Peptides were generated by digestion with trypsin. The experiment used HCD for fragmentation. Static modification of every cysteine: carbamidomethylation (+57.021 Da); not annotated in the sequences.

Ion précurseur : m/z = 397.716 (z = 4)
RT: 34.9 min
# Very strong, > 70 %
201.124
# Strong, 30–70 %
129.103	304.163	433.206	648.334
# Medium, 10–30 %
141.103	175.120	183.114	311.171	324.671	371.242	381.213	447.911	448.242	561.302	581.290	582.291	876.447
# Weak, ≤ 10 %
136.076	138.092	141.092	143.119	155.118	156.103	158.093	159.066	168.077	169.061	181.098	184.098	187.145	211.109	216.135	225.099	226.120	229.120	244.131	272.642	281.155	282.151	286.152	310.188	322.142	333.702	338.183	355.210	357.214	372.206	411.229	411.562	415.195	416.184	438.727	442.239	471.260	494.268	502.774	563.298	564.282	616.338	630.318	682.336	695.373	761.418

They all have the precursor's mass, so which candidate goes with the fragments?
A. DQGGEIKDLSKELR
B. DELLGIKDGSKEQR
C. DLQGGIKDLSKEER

Option C.

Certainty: 0.99
Explained peaks:
mz,ion
158.093,y1-NH3
175.120,y1
201.124,a2
211.109,b2-H2O
216.135,int SK
229.120,b2
244.131,int KD
272.642,y4-NH3(2+)
281.155,y4(2+)
286.152,y2-H2O
304.163,y2
324.671,y5(2+)
357.214,int IKD
372.206,y6-H2O(2+)
381.213,y6(2+)
411.229,y11(3+)
415.195,y3-H2O
416.184,y3-NH3
433.206,y3
438.727,y7(2+)
502.774,y8(2+)
561.302,y4
616.338,y11(2+)
630.318,y5-H2O
648.334,y5
695.373,b7-NH3
761.418,y6
876.447,y7